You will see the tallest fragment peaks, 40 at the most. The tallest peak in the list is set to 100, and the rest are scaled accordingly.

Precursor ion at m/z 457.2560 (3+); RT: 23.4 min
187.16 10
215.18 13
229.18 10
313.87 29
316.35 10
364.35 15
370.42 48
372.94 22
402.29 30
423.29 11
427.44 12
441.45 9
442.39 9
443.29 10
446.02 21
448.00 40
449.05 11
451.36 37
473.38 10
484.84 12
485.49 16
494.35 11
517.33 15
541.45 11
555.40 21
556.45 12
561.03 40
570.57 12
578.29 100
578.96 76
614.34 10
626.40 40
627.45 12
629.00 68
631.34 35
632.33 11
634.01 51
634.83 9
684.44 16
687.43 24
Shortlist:
#1 RAVEVALNDLNR (99%)
PTMs: none
Theoretical neutral mass: 1368.7474 Da
Precursor error: -0.9 ppm
Intensity explained: 37%
Backbone bonds with an ion: 6 of 11
Protein match: Microcompartment protein PduB (pduB, A0A0U3E083)
Location: 129-140
Taxon: Eubacterium limosum
Fragment ions: {"b6^2+": 313.87, "y5^2+": 316.35, "b7^2+": 370.42, "y6^2+": 372.94, "y3": 402.29, "b8^2+": 427.44, "p-18^3+": 451.36, "b9^2+": 484.84, "y4": 517.33, "b10^2+": 541.45, "b5": 555.40, "y5-17": 614.34, "b6": 626.40, "b6 M+1": 627.45, "y5": 631.34, "y5 M+1": 632.33}

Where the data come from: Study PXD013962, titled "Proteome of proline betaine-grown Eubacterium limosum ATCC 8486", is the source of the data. The sample material stems from Eubacterium limosum. Recorded for this sample: strain: ATCC 8486; material: cells; medium: defined medium with 50 mM proline betaine; treatment: growth substrate proline betaine. Digestion of the proteins employed trypsin. The instrument was Orbitrap Fusion. Fragment masses are of low resolution, good to about 0.5 m/z.